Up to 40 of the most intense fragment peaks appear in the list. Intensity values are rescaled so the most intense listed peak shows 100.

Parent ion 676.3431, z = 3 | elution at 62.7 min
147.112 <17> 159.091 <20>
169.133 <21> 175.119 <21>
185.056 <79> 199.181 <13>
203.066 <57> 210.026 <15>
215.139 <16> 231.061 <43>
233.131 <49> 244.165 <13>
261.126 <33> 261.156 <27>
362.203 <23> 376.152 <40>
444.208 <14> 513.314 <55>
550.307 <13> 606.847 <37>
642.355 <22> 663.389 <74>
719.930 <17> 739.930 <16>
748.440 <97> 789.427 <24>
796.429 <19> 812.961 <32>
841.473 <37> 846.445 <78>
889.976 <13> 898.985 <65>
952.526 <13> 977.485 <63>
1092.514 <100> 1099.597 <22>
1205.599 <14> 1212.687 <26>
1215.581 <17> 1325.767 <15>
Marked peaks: y1 = 147.112, y2 = 261.156, y3 = 362.203, y7 = 796.429, y8 = 952.526, y9 = 1099.597, y9^2+ = 550.307, y10 = 1212.687, y10^2+ = 606.847, y11 = 1325.767, y11^2+ = 663.389, y12^2+ = 719.930, y13^2+ = 748.440, y14^2+ = 812.961, y15^2+ = 841.473, y16^2+ = 898.985, b2 = 231.061, y13-NH3^2+ = 739.930, y16-H2O^2+ = 889.976, a2 = 203.066, int. LT = 215.139
First choice: DDN[+0.9840]GEGIILFRPSHLTNK
Confidence: secure, 99%
Molecular formula: C88H139N25O30
Calculated mass: 2026.0120 Da

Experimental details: Organism of origin: Homo sapiens. Frozen tissue, N-glycan release, ethanol protein precipitation; urea denaturation, DTT/IAA, Lys-C/trypsin digestion, C18 desalting; nanoAcquity UHPLC with Q Exactive Plus, data-dependent acquisition (top 15), label-free, technical triplicates. Experimental condition: material: lung tissue; clinical group: lung adenocarcinoma tumor; method: nanoLC-MS/MS, Q Exactive Plus, data-dependent, label-free. These are HCD spectra.